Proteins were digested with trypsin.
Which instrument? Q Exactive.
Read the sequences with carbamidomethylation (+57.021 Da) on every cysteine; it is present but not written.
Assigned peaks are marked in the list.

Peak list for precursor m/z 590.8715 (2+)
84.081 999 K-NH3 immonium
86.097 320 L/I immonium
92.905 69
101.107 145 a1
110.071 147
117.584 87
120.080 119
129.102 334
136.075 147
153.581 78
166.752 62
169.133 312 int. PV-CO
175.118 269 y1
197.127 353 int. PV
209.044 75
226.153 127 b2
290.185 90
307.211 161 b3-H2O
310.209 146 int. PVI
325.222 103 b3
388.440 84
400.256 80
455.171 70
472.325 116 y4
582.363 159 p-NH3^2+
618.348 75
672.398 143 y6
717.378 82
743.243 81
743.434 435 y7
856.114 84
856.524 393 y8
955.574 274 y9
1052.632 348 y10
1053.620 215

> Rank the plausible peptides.
KPVIAAELIAR
Reliability: near certain
Competing matches: -

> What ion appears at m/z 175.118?
At m/z 175.118: y1, corresponding to the last residue (R), charge 1+.

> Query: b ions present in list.
b2 and b3.

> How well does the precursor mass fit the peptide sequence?
theoretical_mz=590.8742; error=-4.7 ppm.

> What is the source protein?
Putative Response regulator, CheY-like (NITMOv2_2130, A0A0K2GD68), residues 110 to 120.